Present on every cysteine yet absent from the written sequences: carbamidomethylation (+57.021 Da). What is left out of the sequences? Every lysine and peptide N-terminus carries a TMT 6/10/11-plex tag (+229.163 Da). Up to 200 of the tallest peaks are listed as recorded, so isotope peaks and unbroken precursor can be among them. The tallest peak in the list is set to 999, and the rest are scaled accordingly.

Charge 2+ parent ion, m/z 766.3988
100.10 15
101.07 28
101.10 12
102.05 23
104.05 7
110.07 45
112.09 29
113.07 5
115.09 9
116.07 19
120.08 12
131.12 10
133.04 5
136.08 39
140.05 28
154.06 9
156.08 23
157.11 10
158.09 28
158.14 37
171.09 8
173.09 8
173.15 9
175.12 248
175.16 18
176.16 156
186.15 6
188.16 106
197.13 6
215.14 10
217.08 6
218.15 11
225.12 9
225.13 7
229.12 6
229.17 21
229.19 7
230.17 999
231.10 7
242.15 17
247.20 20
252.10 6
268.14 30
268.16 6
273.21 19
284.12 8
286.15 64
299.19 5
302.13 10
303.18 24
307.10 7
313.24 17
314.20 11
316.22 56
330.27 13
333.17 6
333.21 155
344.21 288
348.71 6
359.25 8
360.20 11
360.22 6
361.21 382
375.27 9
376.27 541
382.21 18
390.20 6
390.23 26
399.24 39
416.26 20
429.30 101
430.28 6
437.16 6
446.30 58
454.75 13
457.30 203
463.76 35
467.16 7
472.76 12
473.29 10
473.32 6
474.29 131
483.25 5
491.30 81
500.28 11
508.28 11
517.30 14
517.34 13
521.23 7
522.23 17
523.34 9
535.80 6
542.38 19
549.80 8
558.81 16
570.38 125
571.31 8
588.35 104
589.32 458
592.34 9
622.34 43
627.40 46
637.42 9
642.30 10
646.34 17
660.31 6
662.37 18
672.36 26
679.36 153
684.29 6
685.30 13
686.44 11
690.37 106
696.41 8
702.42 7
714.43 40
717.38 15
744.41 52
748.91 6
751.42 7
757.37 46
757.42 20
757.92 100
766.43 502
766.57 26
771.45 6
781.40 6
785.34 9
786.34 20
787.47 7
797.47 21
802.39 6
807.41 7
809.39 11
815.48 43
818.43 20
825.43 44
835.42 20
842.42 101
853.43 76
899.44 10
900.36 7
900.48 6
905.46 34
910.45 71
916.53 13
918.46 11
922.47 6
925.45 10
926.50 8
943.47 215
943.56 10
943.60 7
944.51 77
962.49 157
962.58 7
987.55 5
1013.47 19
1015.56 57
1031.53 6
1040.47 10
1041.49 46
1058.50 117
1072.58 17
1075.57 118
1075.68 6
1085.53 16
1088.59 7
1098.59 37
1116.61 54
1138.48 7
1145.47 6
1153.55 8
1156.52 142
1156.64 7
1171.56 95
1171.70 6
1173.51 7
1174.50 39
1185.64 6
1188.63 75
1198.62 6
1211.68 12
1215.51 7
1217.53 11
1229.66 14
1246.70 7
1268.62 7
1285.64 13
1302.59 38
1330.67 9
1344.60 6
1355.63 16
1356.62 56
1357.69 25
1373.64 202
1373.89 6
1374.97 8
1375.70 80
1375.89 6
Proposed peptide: MIDTYGMDK
Match probability: 99%
Runners-up: none found
Modified residues: only the fixed ones; Calculated monoisotopic mass: 1530.7828 Da; Cleavages seen: 8 of 8; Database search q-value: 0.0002; Source protein: VWFA domain-containing protein (NEMVEDRAFT_v1g207953, A7S7E3); Residues: 4462-4470; Measured neutral mass: 1530.783 Da; Order not fixed by the main ion series: none
Assigned peaks:
- Imm-M, 104.05
- Imm-Y, 136.08
- cleaved tag, 230.17
- a1, 333.21
- y1-NH3, 359.25
- b1, 361.21
- y1, 376.27
- int. DTYG, 437.16
- a2, 446.30
- int. YGMD, 467.16
- y2-H2O, 473.29
- b2, 474.29
- y2, 491.30
- b3-H2O, 571.31
- b3, 589.32
- y3, 622.34
- a4, 662.37
- b4-H2O, 672.36
- y4, 679.36
- b4, 690.37
- a5, 825.43
- b5-H2O, 835.42
- y5, 842.42
- b5, 853.43
- b6, 910.45
- y6, 943.47
- b7, 1041.49
- y7, 1058.50
- b8, 1156.52

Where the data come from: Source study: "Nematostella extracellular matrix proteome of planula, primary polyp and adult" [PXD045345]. Organism(s): Nematostella vectensis. Experimental condition: material: decellularized mesoglea (extracellular matrix). The protease used was trypsin. Run on Q Exactive.